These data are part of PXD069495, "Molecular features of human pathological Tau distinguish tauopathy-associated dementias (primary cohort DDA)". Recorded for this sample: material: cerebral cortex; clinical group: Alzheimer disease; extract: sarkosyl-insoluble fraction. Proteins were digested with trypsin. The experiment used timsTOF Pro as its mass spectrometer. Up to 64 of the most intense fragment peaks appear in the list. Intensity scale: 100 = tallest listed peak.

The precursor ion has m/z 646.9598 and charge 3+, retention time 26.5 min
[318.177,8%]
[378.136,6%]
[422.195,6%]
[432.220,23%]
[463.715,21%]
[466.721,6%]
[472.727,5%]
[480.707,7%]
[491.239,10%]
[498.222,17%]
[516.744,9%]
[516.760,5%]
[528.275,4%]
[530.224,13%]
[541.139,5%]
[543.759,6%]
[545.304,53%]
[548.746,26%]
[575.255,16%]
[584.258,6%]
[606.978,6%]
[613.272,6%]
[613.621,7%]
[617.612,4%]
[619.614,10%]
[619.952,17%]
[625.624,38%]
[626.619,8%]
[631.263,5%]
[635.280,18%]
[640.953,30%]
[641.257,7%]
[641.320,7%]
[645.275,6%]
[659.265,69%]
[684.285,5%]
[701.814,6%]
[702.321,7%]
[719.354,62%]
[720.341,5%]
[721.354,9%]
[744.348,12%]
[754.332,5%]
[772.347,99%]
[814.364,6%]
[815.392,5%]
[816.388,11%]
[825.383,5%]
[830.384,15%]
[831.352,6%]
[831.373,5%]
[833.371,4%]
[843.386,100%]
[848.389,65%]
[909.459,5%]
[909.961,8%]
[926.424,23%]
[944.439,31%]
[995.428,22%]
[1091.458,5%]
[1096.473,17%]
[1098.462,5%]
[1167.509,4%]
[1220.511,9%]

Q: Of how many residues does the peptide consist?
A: The peptide has 16 residues.

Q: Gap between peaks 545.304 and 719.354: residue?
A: The gap comes to 174.050. The residue that fits is cysteine (C) with propionamide, residue mass 174.046.

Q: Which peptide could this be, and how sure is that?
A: EREDEIATM(ox)EC(pam)INNGK, 0.99

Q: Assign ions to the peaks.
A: 318.177 -> y3 | 378.136 -> internal-TM(ox)E | 422.195 -> b7++ | 432.220 -> y4 | 463.715 -> b8-H2O++ | 472.727 -> b8++ | 498.222 -> y8++ | 516.744 -> y9-CH4SO++ | 528.275 -> y5-NH3 | 530.224 -> b4 | 545.304 -> y5 | 548.746 -> y9++ | 575.255 -> y10-H2O++ | 584.258 -> y10++ | 625.624 -> p-CH4SO+++ | 640.953 -> p-H2O+++ | 641.257 -> b5-H2O | 659.265 -> b5 | 702.321 -> y6-NH3 | 719.354 -> y6 | 744.348 -> a6 | 754.332 -> b12++ | 772.347 -> b6 | 815.392 -> a7 | 825.383 -> b7-H2O | 830.384 -> y7-H2O | 831.373 -> y7-NH3 | 843.386 -> b7 | 848.389 -> y7 | 926.424 -> b8-H2O | 944.439 -> b8 | 995.428 -> y8 | 1091.458 -> b9 | 1096.473 -> y9 | 1167.509 -> y10 | 1220.511 -> b10

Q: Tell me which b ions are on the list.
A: b4, b5, b6, b7, b8, b9, b10 and b12.